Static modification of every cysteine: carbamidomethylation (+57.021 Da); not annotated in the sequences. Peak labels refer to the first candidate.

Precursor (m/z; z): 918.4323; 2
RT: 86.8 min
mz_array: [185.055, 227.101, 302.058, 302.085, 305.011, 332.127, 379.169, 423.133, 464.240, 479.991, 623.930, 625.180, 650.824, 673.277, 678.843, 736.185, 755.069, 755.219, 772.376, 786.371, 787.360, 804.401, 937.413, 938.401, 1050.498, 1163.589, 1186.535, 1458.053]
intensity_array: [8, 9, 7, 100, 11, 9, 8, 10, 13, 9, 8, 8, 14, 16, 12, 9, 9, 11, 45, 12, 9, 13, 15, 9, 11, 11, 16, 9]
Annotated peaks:
| m/z | ion |
|---|---|
| 423.133 | b3 |
| 464.240 | y4 |
| 650.824 | y12^2+ |
| 673.277 | b5 |
| 786.371 | b6 |
| 937.413 | y9 |
| 1050.498 | y10 |
| 1163.589 | y11 |
Putative peptide: DFCLHLLGEATDSTEK (90%)
Mods: only the fixed ones | Theoretical neutral mass: 1834.8407 Da | Share of listed intensity explained: 24% | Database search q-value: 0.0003 | Observed mass: 1834.850 Da | Order not shown by the fragments: D1-C3, G8-D12, S13-K16

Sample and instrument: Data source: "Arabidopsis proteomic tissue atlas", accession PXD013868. The sample material stems from Arabidopsis thaliana. Recorded for this sample: strain: Columbia-0; genotype: wild type. enzyme=trypsin. Spectra from Q Exactive HF, fragmentation method HCD.